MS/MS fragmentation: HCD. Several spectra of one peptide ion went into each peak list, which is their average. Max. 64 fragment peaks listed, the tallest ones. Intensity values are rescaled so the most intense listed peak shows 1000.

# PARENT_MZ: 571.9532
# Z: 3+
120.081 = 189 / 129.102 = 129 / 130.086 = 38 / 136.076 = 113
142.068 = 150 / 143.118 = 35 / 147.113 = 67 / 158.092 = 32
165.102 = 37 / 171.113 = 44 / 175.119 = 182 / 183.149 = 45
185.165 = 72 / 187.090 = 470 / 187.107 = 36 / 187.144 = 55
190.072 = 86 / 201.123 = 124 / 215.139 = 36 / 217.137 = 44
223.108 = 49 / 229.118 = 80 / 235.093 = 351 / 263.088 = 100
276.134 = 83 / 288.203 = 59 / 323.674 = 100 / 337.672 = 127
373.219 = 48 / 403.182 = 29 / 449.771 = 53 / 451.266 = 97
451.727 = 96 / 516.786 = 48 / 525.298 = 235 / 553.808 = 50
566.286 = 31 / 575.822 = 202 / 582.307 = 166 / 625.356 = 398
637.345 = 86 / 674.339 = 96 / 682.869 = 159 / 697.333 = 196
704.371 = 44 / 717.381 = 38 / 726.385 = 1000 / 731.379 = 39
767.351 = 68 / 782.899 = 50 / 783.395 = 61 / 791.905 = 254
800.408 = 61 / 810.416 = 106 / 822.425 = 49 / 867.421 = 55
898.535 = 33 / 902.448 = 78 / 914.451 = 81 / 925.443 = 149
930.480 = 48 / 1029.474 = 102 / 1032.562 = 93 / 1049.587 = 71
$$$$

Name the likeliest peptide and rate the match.
MMSDVTPIYFRPTR
Conf.: 0.99

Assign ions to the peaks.
- y(12)++, 726.385
- y(10)++, 625.356
- a(2), 235.093
- y(13)++, 791.905
- y(8)++, 525.298
- y(9)++, 575.822
- Imm-F, 120.081
- y(1), 175.119
- y(11)++, 682.869
- internal VT, 201.123
- Imm-Y, 136.076
- b(2), 263.088
- y(8)-NH3, 1032.562
- y(8), 1049.587
- y(13)-NH3++, 783.395
- y(13)-H2O++, 782.899
- y(6)-NH3, 822.425
- y(8)-NH3++, 516.786
- y(3), 373.219
- y(12)-H2O++, 717.381
- y(1)-NH3, 158.092
- internal SDVT, 403.182

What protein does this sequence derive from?
Inducible lysine decarboxylase (cadA, P0A9H3), residues 253 to 266.

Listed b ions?
b2.

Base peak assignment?
The ion y(12)++ gives the peak at m/z 726.385; it corresponds to the last 12 residues (SDVTPIYFRPTR), charge 2+.